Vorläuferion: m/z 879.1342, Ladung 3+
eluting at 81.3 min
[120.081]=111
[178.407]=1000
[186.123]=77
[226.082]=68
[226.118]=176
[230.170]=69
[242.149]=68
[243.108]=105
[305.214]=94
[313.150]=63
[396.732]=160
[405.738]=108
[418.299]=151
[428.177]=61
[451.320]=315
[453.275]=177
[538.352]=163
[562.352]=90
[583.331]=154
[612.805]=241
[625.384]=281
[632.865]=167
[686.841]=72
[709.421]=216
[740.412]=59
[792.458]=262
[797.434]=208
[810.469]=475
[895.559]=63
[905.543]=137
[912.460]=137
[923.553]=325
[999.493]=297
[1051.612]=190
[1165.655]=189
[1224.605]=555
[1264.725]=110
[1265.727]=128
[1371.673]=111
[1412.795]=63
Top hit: (tmtpro)-IGSFTIQNVFPQSDGDSSK(tmtpro)
Certainty: firm
Molecular formula: C104[13C]14H185N25[15N]4O38
Backbone bonds with an ion: 16 of 18
Neutral mass: 2634.381 Da
Order not shown by the fragments: G2-S3, P11-Q12
Peaks accounted for: [(1224.605, "y9"), (810.469, "b5"), (923.553, "b6"), (451.320, "y1"), (999.493, "y7"), (625.384, "y3"), (792.458, "b5-H2O"), (612.805, "y9 2+"), (709.421, "b4"), (797.434, "y5"), (1051.612, "b7"), (1165.655, "b8"), (226.118, "internal-PQ"), (538.352, "y2"), (418.299, "b1"), (912.460, "y6"), (905.543, "b6-H2O"), (1265.727, "b9 M+1"), (120.081, "immonium F"), (1371.673, "y10"), (1264.725, "b9"), (243.108, "internal-QN"), (305.214, "cleaved tag"), (562.352, "b3"), (242.149, "internal-IQ"), (313.150, "internal-PQS"), (895.559, "a6"), (428.177, "internal-PQSD"), (740.412, "y4")]

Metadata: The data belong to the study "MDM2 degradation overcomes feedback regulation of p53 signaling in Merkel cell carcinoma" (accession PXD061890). Sample origin: Homo sapiens. Enzymatic digestion was performed using trypsin. MS2 spectra: HCD, acquired on Orbitrap Fusion Lumos.